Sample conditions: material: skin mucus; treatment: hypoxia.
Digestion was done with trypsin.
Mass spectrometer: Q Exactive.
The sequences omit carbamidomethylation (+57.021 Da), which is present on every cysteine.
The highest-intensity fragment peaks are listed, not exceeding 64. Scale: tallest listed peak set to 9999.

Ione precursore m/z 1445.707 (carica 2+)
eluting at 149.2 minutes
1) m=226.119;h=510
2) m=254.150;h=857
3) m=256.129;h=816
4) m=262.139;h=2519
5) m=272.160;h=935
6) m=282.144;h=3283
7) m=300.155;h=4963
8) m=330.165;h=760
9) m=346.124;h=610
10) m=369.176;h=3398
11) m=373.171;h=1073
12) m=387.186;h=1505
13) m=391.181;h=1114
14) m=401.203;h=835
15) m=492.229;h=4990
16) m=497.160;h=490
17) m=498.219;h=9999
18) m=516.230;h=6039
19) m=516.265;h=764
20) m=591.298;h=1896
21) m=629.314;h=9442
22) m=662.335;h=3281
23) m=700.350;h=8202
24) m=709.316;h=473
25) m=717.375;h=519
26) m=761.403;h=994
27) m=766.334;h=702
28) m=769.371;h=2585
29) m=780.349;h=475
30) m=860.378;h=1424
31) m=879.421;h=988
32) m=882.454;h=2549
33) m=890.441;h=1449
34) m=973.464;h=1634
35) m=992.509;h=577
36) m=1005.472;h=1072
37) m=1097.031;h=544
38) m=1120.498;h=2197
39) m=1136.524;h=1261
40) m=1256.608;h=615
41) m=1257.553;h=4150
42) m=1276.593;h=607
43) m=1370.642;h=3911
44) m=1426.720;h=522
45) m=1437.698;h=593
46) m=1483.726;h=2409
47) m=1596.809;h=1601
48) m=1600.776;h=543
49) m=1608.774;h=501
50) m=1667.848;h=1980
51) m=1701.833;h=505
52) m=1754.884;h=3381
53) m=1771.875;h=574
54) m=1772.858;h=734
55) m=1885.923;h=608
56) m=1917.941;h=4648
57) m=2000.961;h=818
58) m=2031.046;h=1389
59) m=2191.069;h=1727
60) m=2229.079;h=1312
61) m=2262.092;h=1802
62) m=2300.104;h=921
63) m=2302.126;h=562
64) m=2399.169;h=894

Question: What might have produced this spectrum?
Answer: (ac)-ASVSELACIYSALILHDDEVAVTEDK 99%

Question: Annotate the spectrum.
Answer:
y(2) 262.139
a(3) 272.160
b(3)-H2O 282.144
b(3) 300.155
internal-SEL 330.165
internal-TED 346.124
b(4)-H2O 369.176
y(3)-H2O 373.171
b(4) 387.186
y(3) 391.181
internal-SELA 401.203
y(4) 492.229
internal-HDDE 497.160
b(5)-H2O 498.219
b(5) 516.230
y(5) 591.298
b(6) 629.314
y(6) 662.335
b(7) 700.350
y(7) 761.403
b(8) 860.378
y(8) 890.441
b(9) 973.464
y(9) 1005.472
y(10) 1120.498
b(10) 1136.524
y(11) 1257.553
b(12)-H2O 1276.593
y(12) 1370.642
y(13) 1483.726
y(14) 1596.809
y(15) 1667.848
y(16) 1754.884
b(17) 1885.923
y(17) 1917.941
b(18) 2000.961
y(19) 2191.069
b(20) 2229.079
y(20) 2262.092
b(21) 2300.104
b(22) 2399.169

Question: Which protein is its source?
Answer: Large ribosomal subunit protein P1 (RPLP1, A0A671WN82), residues 2 to 27.

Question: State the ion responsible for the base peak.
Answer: Peak m/z 498.219 -> b(5)-H2O: the first 5 residues (ASVSE), charge 1+ after loss of water.

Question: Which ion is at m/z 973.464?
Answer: m/z 973.464, ion b(9), the first 9 residues (ASVSELACI), charge 1+.

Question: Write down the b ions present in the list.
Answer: b3, b4, b5, b6, b7, b8, b9, b10, b17, b18, b20, b21 and b22.